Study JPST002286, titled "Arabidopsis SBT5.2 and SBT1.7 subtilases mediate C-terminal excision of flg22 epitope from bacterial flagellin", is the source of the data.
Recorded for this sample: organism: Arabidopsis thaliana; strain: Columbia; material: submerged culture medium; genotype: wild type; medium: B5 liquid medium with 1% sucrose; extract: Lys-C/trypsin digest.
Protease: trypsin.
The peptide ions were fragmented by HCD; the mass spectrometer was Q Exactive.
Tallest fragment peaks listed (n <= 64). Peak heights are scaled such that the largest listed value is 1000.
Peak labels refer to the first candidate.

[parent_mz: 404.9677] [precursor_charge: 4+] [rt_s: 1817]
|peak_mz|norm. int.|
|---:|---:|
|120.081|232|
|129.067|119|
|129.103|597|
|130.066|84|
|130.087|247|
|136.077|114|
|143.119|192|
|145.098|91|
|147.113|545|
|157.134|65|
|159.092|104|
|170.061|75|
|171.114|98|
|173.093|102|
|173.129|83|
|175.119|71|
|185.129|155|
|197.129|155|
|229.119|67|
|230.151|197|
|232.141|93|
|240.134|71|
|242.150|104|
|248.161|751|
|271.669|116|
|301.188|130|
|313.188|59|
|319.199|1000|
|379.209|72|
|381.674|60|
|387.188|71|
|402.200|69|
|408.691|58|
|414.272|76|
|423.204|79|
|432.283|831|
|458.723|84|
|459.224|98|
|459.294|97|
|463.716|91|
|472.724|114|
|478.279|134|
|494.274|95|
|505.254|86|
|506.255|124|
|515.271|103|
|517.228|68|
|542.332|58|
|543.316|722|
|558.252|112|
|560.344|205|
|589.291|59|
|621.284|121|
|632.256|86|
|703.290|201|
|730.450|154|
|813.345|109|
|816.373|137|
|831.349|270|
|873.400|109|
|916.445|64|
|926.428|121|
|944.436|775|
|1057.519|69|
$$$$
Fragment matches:
- y1, 147.113
- y2, 248.161
- y3, 319.199
- y4, 432.283
- y5, 560.344
- y7, 730.450
- y10²⁺, 494.274
- b2, 229.119
- b4, 387.188
- b8, 816.373
- b8²⁺, 408.691
- b10, 944.436
- b10²⁺, 472.724
- b11, 1057.519
- y1-H2O, 129.103
- y1-NH3, 130.087
- y2-H2O, 230.151
- y3-H2O, 301.188
- y4-H2O, 414.272
- y5-H2O, 542.332
- y5-NH3, 543.316
- y5-H2O²⁺, 271.669
- b10-H2O, 926.428
- b10-H2O²⁺, 463.716
- a10, 916.445
- internal AG, 129.067
- internal GL-CO, 143.119
- internal AT-CO, 145.098
- internal IA-CO, 157.134
- internal GL, 171.114
- internal AT, 173.093
- internal IA, 185.129
- internal LQ, 242.150
- internal QIA, 313.188
- internal N[+0.9840]SAK, 402.200
Sequences that fit: {"IN[+0.9840]SAKDDAAGLQIATK": 0.98}
Explained intensity: 73%
Backbone bonds with an ion: 11 of 15
Protein match: Flagellin (fliC, Q884Y7)
Protein positions: 38-53
Precursor neutral mass: 1615.842 Da